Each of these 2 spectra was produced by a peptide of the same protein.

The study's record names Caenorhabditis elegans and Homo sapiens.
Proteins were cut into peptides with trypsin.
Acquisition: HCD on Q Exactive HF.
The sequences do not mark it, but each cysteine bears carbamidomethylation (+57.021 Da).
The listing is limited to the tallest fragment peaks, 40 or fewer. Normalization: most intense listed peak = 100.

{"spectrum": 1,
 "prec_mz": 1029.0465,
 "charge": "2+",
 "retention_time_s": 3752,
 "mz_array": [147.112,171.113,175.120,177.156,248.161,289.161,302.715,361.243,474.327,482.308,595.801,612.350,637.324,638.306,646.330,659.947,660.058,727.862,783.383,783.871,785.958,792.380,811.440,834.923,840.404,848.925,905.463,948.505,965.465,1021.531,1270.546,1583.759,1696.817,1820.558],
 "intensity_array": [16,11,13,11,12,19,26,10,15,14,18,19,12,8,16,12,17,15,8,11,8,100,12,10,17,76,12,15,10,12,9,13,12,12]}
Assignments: 147.11 (y1 +K), 248.16 (y2 +T), 361.24 (y3 +I), 474.33 (y4 +L), 612.35 (b5), 811.44 (b7 +QA), 948.51 (b8 +H), 595.80 (b10^2 +QN), 646.33 (b11^2 +T), 727.86 (b12^2 +Y), 1583.76 (b13 +E), 792.38 (b13^2), 1696.82 (b14 +L), 848.93 (b14^2), 905.46 (b15^2 +I), 637.32 (b11-18^2), 783.38 (b13-18^2), 783.87 (b13-17^2), 840.40 (b14-17^2)
Ranked matches:
1) LNRVEQAHQNTYELITK [0.99]

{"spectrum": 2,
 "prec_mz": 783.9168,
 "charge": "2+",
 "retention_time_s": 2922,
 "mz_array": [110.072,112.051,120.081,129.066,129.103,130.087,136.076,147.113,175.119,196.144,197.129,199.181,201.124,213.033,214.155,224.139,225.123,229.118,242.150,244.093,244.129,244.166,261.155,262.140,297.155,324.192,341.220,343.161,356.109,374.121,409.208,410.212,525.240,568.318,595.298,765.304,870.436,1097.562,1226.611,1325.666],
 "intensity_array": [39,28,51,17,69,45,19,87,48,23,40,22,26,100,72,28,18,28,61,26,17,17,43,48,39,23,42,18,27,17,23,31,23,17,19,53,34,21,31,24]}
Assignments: 147.11 (y1 +K), 261.16 (y2 +N), 568.32 (y5 +HAV), 870.44 (y8 +NST), 1097.56 (y10 +NI), 1226.61 (y11 +E), 1325.67 (y12 +V), 242.15 (b2 +QL), 341.22 (b3 +V), 129.10 (y1-18), 130.09 (y1-17), 244.13 (y2-17), 224.14 (b2-18), 225.12 (b2-17), 324.19 (b3-17), 595.30 (b11-18^2), 214.16 (a2), 201.12 (internal VE-28), 229.12 (internal VE), 244.09 (internal EN), 343.16 (internal VEN), 110.07 (immonium H)
Ranked matches:
1) QLVENINSTHAVNK [0.99]

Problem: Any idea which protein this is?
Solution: CCHC-type domain-containing protein (CELE_F15D4.5, Q93513, Caenorhabditis elegans).

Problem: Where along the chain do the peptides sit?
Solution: LNRVEQAHQNTYELITK (220-236), QLVENINSTHAVNK (257-270).

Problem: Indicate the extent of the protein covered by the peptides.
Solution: A total of 31 of 491 residues (6%).